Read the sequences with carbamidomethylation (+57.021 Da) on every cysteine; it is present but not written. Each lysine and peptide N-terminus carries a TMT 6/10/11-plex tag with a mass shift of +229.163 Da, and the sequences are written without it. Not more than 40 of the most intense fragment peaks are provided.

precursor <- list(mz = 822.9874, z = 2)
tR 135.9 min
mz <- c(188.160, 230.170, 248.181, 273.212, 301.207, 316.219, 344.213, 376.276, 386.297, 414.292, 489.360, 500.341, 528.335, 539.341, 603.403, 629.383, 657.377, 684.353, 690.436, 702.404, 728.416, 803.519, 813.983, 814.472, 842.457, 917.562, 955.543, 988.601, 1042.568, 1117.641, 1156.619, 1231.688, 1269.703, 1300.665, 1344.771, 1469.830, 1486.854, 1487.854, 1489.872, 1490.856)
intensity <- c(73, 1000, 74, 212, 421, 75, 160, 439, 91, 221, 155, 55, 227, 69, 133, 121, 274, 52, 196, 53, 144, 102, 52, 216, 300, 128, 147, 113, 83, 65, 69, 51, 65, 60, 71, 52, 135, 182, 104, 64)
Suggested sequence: ALNEANLSNLK, probability 0.99
Calculated monoisotopic mass: 1643.9612 Da
Precursor mass error: -0.6 ppm
Bond coverage: 10 of 10
Specificity: one end was not made by the enzyme
Order taken from the database: none
Fragment annotation:
230.17 cleaved tag
376.28 y1
301.21 b1
842.46 b6
657.38 b4
528.34 b3
414.29 b2
814.47 parent-NH3²⁺
273.21 a1
690.44 y4
489.36 y2
955.54 b7
728.42 b5
603.40 y3
917.56 y6
629.38 a4
988.60 y7
803.52 y5
386.30 a2
1042.57 b8
1344.77 y10
1156.62 b9
1117.64 y8
1269.70 b10
500.34 a3
813.98 parent-H2O²⁺
1231.69 y9

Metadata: Biological source: Homo sapiens. Sample details: material: lung tissue; clinical group: never-smoker lung adenocarcinoma without EGFR or ALK alteration; extract: tryptic peptides, high-pH reversed-phase fraction, global proteome; fraction: 3. The protein sample was treated with trypsin for digestion. Run on Q Exactive, fragmented with HCD.